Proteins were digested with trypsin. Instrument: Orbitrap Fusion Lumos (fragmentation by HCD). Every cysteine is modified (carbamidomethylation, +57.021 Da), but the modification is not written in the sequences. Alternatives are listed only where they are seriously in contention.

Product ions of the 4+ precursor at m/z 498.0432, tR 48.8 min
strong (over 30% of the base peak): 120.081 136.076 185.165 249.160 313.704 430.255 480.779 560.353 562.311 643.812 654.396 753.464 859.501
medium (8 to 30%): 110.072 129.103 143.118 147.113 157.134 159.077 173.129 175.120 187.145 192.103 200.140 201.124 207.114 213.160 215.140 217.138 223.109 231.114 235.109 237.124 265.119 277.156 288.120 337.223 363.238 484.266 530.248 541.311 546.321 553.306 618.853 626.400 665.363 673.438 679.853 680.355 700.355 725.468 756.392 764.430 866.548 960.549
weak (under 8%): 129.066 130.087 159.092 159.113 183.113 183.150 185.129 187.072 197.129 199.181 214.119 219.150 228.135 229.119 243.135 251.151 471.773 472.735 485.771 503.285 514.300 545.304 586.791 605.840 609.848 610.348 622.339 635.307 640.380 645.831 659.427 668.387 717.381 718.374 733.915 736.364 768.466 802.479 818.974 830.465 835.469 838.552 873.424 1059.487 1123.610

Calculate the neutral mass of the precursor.
It is 1988.144 Da, since (m/z − 1.00728) × 4 gives that value.

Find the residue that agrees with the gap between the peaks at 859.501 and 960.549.
Taking the difference yields 101.048, in agreement with threonine (T), residue mass 101.048.

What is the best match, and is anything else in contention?
VIRDGIVIYTGELGSLKR (99%)

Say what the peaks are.
y1: 175.120
y5: 560.353
y6: 673.438
y6++: 337.223
y7: 802.479
y8: 859.501
y8++: 430.255
y9: 960.549
y9++: 480.779
y10: 1123.610
y10++: 562.311
y11++: 618.853
y12++: 668.387
b2: 213.160
b5: 541.311
b6: 654.396
b7: 753.464
b8: 866.548
y3-NH3++: 200.140
y9-H2O++: 471.773
y10-H2O++: 553.306
y11-H2O++: 609.848
b16-NH3++: 835.469
a2: 185.165
a6: 626.400
a7: 725.468
a8: 838.552
int TG: 159.077
int SL-CO: 173.129
int SL-H2O: 183.113
int GE: 187.072
int SL: 201.124
int EL-CO: 215.140
int YT-CO: 237.124
int EL: 243.135
int IY-CO: 249.160
int YT: 265.119
int IY: 277.156
int TGE: 288.120
immonium Y: 136.076
y11-H2O++ 13C: 610.348